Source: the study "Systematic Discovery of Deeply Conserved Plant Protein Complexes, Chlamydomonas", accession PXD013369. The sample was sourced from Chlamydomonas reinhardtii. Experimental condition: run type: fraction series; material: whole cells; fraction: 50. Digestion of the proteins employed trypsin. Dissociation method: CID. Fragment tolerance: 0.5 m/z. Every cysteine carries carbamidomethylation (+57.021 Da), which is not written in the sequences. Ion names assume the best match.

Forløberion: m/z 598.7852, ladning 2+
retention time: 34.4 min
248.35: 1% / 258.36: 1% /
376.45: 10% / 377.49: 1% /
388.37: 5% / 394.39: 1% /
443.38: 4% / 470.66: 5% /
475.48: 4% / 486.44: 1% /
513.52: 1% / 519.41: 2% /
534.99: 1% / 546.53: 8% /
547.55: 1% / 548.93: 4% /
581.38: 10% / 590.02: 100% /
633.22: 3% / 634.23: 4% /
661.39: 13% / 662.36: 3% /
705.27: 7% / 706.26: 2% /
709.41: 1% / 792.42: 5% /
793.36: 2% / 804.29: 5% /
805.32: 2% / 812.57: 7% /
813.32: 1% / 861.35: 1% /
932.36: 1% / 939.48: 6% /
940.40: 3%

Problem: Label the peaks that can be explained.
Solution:
- 248.35: y2 +TK
- 376.45: y4 +GA
- 475.48: y5 +V
- 546.53: y6 +A
- 661.39: y7 +D
- 792.42: y8 +M
- 939.48: y9 +F
- 470.66: y9²⁺
- 388.37: b3-NH3
- 519.41: b4-NH3
- 634.23: b5-NH3
- 590.02: precursor-H2O²⁺
- 547.55: y6+i
- 662.36: y7+i
- 793.36: y8+i
- 940.40: y9+i

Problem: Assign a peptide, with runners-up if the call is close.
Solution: QEFMDAVGATK
Posterior probability: 99%

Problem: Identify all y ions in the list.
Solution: y2, y4, y5, y6, y7, y8 and y9.

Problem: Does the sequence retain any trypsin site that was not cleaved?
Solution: None present.

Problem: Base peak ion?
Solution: m/z: 590.02 | Ion: precursor-H2O²⁺ | Description: the whole peptide after loss of water